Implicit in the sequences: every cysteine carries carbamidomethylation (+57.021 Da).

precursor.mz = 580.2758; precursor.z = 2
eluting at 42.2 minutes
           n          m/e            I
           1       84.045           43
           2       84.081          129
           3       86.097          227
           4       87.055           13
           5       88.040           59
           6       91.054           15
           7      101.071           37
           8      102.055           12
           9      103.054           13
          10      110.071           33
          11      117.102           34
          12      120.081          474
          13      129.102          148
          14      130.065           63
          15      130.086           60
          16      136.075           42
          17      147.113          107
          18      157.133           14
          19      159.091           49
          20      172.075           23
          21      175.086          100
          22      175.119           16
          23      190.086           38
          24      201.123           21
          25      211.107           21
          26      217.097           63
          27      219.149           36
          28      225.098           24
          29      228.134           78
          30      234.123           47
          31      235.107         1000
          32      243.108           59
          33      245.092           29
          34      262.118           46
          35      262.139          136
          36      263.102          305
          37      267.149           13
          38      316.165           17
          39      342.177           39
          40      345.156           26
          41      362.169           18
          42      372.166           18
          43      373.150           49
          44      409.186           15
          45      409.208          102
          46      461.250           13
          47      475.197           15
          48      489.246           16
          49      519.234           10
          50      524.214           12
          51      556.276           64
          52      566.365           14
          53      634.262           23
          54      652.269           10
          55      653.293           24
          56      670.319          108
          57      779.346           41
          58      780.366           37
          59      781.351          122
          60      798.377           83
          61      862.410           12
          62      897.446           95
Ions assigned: [(147.113, "y1 +K"), (262.139, "y2 +D"), (409.208, "y3 +F"), (556.276, "y4 +F"), (670.319, "y5 +N"), (798.377, "y6 +Q"), (897.446, "y7 +V"), (263.102, "b2 +DF"), (362.169, "b3 +V"), (129.102, "y1-H2O"), (130.086, "y1-NH3"), (653.293, "y5-NH3"), (780.366, "y6-H2O"), (781.351, "y6-NH3"), (245.092, "b2-H2O"), (88.040, "a1"), (235.107, "a2"), (228.134, "internal VQ"), (234.123, "internal NF-CO"), (243.108, "internal QN"), (262.118, "internal NF"), (342.177, "internal VQN"), (409.186, "internal NFF"), (489.246, "internal FVQN"), (524.214, "internal NFFD"), (84.045, "Q-NH3 immonium"), (84.081, "K-NH3 immonium"), (87.055, "N immonium"), (101.071, "Q immonium"), (120.081, "F immonium")]
ID: DFVQNFFDK
ID confidence: 0.99
Elemental formula: C55H74N12O16 | Theoretical neutral mass: 1158.5346 Da | Error: +2.1 ppm | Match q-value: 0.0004

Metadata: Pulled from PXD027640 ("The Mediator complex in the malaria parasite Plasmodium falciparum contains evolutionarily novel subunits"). The material is from Plasmodium falciparum 3D7. Co-immunoprecipitation of HA-tagged PfMed31 from P. falciparum 3D7 parasites; bound proteins analysed by LC-MS/MS on a Q Exactive. The sample: strain: 3D7; genotype: PfMed31 HA-tagged; treatment: bait: PfMed31-HA. Enzyme used for proteolysis: trypsin. The peptides were measured on Q Exactive.